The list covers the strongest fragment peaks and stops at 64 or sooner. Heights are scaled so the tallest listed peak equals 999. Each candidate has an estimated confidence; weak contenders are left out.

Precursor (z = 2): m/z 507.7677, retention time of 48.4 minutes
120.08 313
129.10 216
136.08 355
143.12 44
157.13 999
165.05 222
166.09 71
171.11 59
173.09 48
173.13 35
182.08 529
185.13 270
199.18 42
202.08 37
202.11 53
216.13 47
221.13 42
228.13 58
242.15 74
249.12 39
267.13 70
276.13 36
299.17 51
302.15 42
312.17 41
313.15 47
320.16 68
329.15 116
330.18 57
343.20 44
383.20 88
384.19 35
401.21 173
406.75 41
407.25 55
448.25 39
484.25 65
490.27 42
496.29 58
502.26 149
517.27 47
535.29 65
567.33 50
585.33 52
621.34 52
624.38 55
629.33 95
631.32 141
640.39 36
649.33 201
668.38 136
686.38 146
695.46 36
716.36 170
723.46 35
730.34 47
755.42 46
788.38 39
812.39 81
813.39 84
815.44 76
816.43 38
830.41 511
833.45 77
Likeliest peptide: ALNSKATFY
Est. probability: 0.99
Share of listed intensity explained: 68%
Protein: Ras GTPase-activating-like protein IQGAP1 (IQGAP1, P46940)
Peak annotations: [(120.08, "immonium F"), (136.08, "immonium Y"), (157.13, "a2"), (173.09, "AT internal"), (182.08, "y1"), (185.13, "b2"), (202.08, "NS internal"), (216.13, "SK internal"), (221.13, "TF-CO internal"), (228.13, "LN internal"), (249.12, "TF internal"), (299.17, "b3"), (302.15, "ATF-H2O internal"), (312.17, "NSK-H2O internal"), (320.16, "ATF internal"), (329.15, "y2"), (330.18, "NSK internal"), (401.21, "NSKA internal"), (448.25, "KATF internal"), (496.29, "b5-H2O"), (567.33, "b6-H2O"), (585.33, "b6"), (629.33, "y5"), (668.38, "b7-H2O"), (686.38, "b7"), (716.36, "y6"), (812.39, "y7-H2O"), (813.39, "y7-NH3"), (815.44, "b8-H2O"), (830.41, "y7"), (833.45, "b8")]

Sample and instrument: The sample material stems from Homo sapiens. Prep note: protease digestion skipped. Acquired on Orbitrap Fusion Lumos with HCD.